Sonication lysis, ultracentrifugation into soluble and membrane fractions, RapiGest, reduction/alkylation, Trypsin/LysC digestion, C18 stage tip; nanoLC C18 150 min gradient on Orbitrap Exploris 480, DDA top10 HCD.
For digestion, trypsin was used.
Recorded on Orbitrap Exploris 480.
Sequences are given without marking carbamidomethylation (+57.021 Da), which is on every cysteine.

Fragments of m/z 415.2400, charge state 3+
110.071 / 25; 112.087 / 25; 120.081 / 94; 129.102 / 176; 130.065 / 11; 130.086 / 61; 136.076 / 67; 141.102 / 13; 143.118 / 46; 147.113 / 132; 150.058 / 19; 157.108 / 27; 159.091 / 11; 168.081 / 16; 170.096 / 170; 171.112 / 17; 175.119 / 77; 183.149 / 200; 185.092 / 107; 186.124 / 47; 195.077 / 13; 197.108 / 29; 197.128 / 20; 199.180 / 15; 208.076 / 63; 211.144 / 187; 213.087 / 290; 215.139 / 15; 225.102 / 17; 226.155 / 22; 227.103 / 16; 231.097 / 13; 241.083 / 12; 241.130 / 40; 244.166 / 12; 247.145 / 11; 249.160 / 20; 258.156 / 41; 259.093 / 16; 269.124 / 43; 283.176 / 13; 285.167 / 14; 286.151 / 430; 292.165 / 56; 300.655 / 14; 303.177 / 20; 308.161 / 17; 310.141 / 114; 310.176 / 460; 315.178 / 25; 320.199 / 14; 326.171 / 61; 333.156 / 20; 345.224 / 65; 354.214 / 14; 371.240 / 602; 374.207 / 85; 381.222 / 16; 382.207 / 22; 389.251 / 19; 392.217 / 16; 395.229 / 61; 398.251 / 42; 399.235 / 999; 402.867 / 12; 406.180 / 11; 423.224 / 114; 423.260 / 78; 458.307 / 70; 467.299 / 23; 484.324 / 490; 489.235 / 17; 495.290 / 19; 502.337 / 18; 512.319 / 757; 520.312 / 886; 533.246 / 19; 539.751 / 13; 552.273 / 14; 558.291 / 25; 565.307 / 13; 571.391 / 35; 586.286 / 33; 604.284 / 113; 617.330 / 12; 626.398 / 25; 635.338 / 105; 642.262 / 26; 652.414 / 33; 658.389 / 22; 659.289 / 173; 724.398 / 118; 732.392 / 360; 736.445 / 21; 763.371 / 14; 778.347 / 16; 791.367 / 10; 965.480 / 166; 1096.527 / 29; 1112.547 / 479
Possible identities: {"REILPDPIYK": "99%"}
Theoretical neutral mass: 1242.6972 Da; Precursor mass error: +0.8 ppm; Measured neutral mass: 1242.698 Da
Peak labels: 147.11 [y1 +K] | 310.18 [y2 +Y] | 423.26 [y3 +I] | 520.31 [y4 +P] | 635.34 [y5 +D] | 732.39 [y6 +P] | 286.15 [b2 +RE] | 399.24 [b3 +I] | 512.32 [b4 +L] | 724.40 [b6 +PD] | 129.10 [y1-H2O] | 130.09 [y1-NH3] | 292.17 [y2-H2O] | 617.33 [y5-H2O] | 269.12 [b2-NH3] | 381.22 [b3-H2O] | 382.21 [b3-NH3] | 495.29 [b4-NH3] | 258.16 [a2] | 371.24 [a3] | 484.32 [a4] | 183.15 [int(LP-CO)] | 185.09 [int(PD-CO)] | 211.14 [int(LP)] | 213.09 [int(PD)] | 310.14 [int(PDP)] | 326.17 [int(LPD)] | 374.21 [int(PIY)] | 423.22 [int(LPDP)] | 489.24 [int(DPIY)] | 586.29 [int(PDPIY)] | 112.09 [R-NH3 immonium] | 136.08 [Y immonium]